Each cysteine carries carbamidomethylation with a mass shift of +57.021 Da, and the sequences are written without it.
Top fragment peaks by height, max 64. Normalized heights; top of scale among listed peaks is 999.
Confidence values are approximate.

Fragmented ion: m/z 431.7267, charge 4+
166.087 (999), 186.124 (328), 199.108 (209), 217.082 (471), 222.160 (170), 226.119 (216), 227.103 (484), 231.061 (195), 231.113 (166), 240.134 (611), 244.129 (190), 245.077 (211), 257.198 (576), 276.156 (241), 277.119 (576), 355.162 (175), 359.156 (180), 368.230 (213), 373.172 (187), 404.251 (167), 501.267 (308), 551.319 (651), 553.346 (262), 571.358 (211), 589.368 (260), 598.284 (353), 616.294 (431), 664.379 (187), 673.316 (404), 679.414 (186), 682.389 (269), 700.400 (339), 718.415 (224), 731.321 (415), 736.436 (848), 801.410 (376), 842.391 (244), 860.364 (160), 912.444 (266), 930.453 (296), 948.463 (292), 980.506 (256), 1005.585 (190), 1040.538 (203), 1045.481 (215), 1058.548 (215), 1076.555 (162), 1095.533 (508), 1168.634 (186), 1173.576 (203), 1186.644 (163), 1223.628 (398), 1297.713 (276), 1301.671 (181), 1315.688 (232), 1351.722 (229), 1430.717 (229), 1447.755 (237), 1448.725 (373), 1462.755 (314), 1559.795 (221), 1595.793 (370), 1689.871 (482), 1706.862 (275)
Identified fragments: y1 (166.09) | GK internal (186.12) | DE-28 internal (217.08) | b2-18 (226.12) | b2-17 (227.10) | DD internal (231.06) | b2 (244.13) | DE internal (245.08) | KK internal (257.20) | y2-18 (277.12) | b3-18 (355.16) | KDD internal (359.16) | b3 (373.17) | b4 (501.27) | y4 (551.32) | y5 (679.41) | y6 (736.44) | b7-17 (842.39) | y8 (980.51) | b9 (1045.48) | y9 (1095.53) | b10 (1173.58) | y10 (1223.63) | b11 (1301.67) | y11 (1351.72) | y12-18 (1462.76) | y13 (1595.79)
Possible identities: {"KDEKKDDEGKKKEF": 0.99}
Elemental formula: C74H122N20O27; Calculated mass: 1722.8788 Da; Precursor mass error: -0.7 ppm; Cleavages seen: 11 of 13; Observed mass: 1722.878 Da; Residues whose order the peaks leave open: D7-E8, K12-E13

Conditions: Species: Caenorhabditis elegans. Recorded for this sample: strain: syp-4::ha(ie29); gfp::cosa-1(meIs8); genotype: HA-tagged SYP-4, GFP-tagged COSA-1; material: meiotic nuclei from germline; time: young adult (48 hours after L1); medium: peptone-enriched nematode growth medium with E. coli OP50; treatment: bait: anti-HA antibody (SYP-4::HA); extract: anti-HA immunoprecipitation, in-gel digestion. The enzyme used for digestion was chymotrypsin.